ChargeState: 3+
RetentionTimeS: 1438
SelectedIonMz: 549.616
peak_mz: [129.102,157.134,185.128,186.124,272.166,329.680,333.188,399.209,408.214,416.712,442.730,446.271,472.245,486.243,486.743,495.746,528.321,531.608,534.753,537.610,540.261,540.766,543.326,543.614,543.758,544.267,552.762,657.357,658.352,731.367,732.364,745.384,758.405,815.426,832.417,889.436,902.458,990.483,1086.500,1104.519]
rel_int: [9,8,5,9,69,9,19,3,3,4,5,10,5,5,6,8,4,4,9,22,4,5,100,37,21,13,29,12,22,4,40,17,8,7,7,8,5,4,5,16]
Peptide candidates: {"GKLGTAETGSSDPLGTR": 0.99}
Mods: none
Intensity explained: 77%
Bonds covered: 9 of 16
Stretches of unproven order: G1-K2, L3-E7, G15-R17
Peak labels: {"y3": 333.188, "y4": 446.271, "y5": 543.326, "y5++": 272.166, "y6": 658.352, "y6++": 329.680, "y7": 745.384, "y8": 832.417, "y8++": 416.712, "y9": 889.436, "y10": 990.483, "y10++": 495.746, "y15++": 731.367, "b2": 186.124, "b7": 657.357, "b8": 758.405, "b9": 815.426, "b9++": 408.214, "b10": 902.458, "b12": 1104.519, "b12++": 552.762, "b9-H2O++": 399.209, "b10-H2O++": 442.730, "b11-H2O++": 486.243, "b12-H2O": 1086.500, "b12-H2O++": 543.758, "precursor-H2O+++": 543.614}

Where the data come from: Conditions of this sample: run type: standard. Fragmented using HCD. The sample consists of synthetic peptides.